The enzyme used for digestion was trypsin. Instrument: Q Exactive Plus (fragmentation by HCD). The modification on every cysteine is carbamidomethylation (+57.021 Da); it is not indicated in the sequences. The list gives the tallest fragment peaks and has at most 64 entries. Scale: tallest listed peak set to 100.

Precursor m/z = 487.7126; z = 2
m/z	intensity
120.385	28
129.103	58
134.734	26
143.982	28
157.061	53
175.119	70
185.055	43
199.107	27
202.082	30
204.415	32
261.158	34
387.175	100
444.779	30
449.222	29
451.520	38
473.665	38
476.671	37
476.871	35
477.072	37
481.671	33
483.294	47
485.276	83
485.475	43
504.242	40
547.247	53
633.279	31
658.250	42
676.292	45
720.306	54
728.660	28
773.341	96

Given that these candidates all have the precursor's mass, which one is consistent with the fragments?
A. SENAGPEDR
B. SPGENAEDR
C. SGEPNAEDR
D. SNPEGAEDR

D, namely SNPEGAEDR. Matched b and y ions per candidate: 1 for A, 1 for B, 1 for C and 6 for D.

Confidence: 99%
Ions assigned: {"y1": 175.119, "b2-NH3": 185.055, "b2": 202.082, "y7 2+": 387.175, "y5": 547.247, "y6": 676.292, "y7": 773.341}